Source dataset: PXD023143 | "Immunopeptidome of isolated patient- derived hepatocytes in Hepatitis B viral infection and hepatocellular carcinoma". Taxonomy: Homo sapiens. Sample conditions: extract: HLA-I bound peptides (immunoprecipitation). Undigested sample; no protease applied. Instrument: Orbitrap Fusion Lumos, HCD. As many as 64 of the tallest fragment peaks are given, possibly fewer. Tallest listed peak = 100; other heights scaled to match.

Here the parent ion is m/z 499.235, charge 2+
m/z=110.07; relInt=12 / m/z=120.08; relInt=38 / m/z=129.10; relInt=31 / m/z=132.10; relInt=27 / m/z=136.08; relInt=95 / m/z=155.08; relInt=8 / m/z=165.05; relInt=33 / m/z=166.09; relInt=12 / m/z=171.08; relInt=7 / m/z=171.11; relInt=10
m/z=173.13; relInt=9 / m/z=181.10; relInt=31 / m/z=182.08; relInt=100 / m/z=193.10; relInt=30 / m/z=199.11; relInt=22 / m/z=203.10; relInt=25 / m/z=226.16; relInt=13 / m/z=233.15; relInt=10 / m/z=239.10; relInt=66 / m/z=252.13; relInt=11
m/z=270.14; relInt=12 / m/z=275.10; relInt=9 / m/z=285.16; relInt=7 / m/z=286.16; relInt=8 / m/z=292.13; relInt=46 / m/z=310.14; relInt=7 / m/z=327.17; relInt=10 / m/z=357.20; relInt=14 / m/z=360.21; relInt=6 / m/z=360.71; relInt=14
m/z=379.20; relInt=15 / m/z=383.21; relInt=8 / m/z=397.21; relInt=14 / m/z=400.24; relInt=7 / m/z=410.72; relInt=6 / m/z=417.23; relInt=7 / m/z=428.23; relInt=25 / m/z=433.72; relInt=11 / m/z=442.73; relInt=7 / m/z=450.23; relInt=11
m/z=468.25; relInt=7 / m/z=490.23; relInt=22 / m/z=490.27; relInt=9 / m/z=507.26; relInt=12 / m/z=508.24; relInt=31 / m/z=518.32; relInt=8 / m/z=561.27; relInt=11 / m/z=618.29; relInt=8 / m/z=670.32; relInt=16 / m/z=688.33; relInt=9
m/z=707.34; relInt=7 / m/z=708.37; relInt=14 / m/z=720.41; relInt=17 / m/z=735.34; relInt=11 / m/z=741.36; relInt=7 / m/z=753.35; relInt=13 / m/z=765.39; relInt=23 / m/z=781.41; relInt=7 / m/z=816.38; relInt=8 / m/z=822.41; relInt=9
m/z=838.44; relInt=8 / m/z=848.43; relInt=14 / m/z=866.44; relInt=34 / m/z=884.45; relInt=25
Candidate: YQPTPTAGY (0.99)
Modified residues: none
Bonds covered: 5 of 8
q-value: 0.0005
Protein: Hepatocyte growth factor-regulated tyrosine kinase substrate (HGS, O14964)
Position in protein: 663-671
Measured neutral mass: 996.455 Da
Annotated peaks:
182.08  y1+
136.08  immonium Y
239.10  y2+
292.13  b2+
508.24  y5+
490.23  b4+
670.32  b6-H2O+
397.21  int(PTPT)
270.14  int(PTA)
252.13  int(PTA-H2O)
327.17  int(QPT)
275.10  b2-NH3+
688.33  b6+
816.38  b8+
310.14  y3+
468.25  int(PTPTA)
741.36  b7-H2O+